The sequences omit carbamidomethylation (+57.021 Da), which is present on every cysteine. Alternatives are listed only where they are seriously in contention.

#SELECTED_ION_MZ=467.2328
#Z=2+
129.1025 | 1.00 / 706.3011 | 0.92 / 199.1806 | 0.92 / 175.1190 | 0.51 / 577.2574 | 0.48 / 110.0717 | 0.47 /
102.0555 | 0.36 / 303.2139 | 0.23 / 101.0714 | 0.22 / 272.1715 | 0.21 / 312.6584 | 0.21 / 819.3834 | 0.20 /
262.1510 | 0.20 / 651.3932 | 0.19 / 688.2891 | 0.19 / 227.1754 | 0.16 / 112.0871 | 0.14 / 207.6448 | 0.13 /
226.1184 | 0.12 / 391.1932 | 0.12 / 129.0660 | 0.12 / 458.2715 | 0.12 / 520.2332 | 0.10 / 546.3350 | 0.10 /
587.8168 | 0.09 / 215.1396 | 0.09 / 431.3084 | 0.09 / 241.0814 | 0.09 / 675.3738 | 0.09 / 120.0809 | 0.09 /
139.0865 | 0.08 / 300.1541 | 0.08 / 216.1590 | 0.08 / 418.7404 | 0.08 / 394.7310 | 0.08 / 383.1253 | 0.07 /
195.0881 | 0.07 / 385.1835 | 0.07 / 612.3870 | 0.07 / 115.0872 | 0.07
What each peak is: no ion series assigned
Call: none found
Precursor neutral mass: 932.451 Da

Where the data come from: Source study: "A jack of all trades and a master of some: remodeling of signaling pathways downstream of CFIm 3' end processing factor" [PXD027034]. The sample derives from Homo sapiens. Sample details: material: cultured cells (cell line). Measurements were performed with Q Exactive HF as the instrument.